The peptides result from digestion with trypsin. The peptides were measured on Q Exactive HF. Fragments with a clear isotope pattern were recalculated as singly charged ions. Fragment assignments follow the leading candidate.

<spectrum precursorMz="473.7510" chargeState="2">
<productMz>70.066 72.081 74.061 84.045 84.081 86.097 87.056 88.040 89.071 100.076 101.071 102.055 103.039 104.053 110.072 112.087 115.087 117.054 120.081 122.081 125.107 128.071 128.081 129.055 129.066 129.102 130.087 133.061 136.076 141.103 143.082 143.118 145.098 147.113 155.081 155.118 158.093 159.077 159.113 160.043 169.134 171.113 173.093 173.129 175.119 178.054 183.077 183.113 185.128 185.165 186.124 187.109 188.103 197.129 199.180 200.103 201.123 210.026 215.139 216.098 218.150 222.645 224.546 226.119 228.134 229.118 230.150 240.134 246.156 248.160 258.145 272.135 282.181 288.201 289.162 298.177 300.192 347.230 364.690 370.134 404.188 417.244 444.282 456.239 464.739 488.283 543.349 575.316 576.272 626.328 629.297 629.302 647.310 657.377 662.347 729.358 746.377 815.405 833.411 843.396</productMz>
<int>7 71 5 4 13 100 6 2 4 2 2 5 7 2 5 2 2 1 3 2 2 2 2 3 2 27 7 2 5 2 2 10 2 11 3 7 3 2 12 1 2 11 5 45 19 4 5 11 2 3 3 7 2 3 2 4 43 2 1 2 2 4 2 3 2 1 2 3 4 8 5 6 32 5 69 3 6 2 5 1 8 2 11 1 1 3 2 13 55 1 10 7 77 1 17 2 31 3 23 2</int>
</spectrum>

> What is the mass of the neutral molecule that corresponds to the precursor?
945.487 Da; that is (m/z − 1.00728) times 2.

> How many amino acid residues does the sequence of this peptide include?
It has 9 residues.

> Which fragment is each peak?
mz,ion
86.10,Imm-L/I
647.31,y6
72.08,Imm-V
289.16,y2
576.27,y5
173.13,a2
201.12,b2
282.18,b3-H2O
746.38,y7
833.41,y8
175.12,y1
159.11,int SV-CO
183.11,b2-H2O
171.11,int VA
143.12,int VA-CO
404.19,y3
187.11,int SV
629.30,y6-H2O
87.06,Imm-N
272.14,y2-NH3
300.19,b3
258.15,int SVA
173.09,int AT
364.69,y7-H2O++
74.06,Imm-T
815.41,y8-H2O
158.09,y1-NH3
240.13,int SVA-H2O
155.08,int AT-H2O
729.36,y7-NH3
88.04,Imm-D
145.10,int AT-CO
112.09,Imm-R-NH3

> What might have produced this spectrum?
LSVATADNR - 0.99

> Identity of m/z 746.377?
The m/z 746.377 peak is y7, meaning the last 7 residues (VATADNR), charge 1+.

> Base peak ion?
The ion Imm-L/I gives the peak at m/z 86.097; it corresponds to the immonium ion of leucine or isoleucine.

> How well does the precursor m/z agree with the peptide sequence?
Error -0.5 ppm vs. calculated m/z 473.7513.